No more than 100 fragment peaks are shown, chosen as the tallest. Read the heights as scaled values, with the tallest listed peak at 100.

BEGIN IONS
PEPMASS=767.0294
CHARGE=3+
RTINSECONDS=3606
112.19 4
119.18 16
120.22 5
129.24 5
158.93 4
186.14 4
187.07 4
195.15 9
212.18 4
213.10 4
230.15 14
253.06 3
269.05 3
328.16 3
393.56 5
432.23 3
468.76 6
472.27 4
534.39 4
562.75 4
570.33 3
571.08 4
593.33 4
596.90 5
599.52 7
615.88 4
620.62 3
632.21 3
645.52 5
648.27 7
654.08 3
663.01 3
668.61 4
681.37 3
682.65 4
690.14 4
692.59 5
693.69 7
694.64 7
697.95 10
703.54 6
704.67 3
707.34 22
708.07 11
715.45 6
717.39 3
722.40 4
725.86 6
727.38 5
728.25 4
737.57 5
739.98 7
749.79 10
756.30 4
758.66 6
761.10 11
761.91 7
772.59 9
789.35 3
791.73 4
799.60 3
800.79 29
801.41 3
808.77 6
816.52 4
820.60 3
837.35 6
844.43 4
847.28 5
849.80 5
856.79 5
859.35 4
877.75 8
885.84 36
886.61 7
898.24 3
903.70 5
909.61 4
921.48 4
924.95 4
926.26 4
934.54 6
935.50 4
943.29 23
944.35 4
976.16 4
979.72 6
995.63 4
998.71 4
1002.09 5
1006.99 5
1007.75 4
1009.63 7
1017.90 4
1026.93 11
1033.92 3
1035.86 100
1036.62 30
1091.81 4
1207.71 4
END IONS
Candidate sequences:
1. TQGQDGLWSEERYTATGFPR (0.99)
Formula: C100H147N29O34; Error: -0.1 ppm; Explained intensity: 35%; Source protein: Squalene--hopene cyclase (shc, A0A1S1NYH7); Species: Methylorubrum extorquens
Assigned peaks:
ion	m/z
y7	749.79
y12++	707.34
y13++	800.79
y15++	885.84
y16++	943.29
y18++	1035.86
b2	230.15
y18-H2O++ or y18-NH3++	1026.93
precursor-H2O+++	761.10

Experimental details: The sample analysed here came from Methylorubrum extorquens PA1. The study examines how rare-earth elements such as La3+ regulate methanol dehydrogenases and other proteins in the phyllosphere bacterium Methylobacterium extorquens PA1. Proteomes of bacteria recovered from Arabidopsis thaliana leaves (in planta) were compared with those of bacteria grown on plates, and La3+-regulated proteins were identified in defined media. Sample details: strain: PA1; material: bacterial cells. The digestion used trypsin. Mass spectrometer: Orbitrap Fusion. Fragmentation method: HCD. Expect fragment mass errors of up to 0.5 m/z.